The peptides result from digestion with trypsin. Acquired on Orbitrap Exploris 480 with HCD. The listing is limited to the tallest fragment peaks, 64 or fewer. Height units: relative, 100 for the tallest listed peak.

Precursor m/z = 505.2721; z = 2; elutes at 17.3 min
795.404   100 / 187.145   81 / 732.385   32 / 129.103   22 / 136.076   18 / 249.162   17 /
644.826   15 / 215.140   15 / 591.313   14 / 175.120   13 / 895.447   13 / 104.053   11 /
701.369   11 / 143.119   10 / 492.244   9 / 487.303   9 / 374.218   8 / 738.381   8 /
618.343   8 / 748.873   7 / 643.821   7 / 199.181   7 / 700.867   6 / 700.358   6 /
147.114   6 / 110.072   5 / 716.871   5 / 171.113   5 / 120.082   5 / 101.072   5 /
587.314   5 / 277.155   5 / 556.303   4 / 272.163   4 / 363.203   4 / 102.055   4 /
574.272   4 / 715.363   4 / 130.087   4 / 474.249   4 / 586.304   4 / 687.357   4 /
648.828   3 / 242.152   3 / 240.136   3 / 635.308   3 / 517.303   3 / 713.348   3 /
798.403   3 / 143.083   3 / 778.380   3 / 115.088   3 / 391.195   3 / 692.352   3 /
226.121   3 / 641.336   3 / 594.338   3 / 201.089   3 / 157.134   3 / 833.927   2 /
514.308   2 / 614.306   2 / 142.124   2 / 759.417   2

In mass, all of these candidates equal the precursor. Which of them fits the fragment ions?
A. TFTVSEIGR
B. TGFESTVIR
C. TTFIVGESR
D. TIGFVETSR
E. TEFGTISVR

D, sequence TIGFVETSR.

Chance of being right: 0.99
Fragment assignments: 102.06 = E immonium, 120.08 = F immonium, 143.12 = internal-IG-CO, 171.11 = internal-IG, 175.12 = y1+, 187.15 = a2+, 215.14 = b2+, 272.16 = b3+, 363.20 = y3+, 492.24 = y4+, 591.31 = y5+, 738.38 = y6+, 778.38 = y7-NH3+, 795.40 = y7+
Probably mixed in: IYNMIAQR, 2+, precursor 504.77. Ions: 277.16 = b2+, 374.22 = y3+, 487.30 = y4+, 618.34 = y5+, 732.39 = y6+, 895.45 = y7+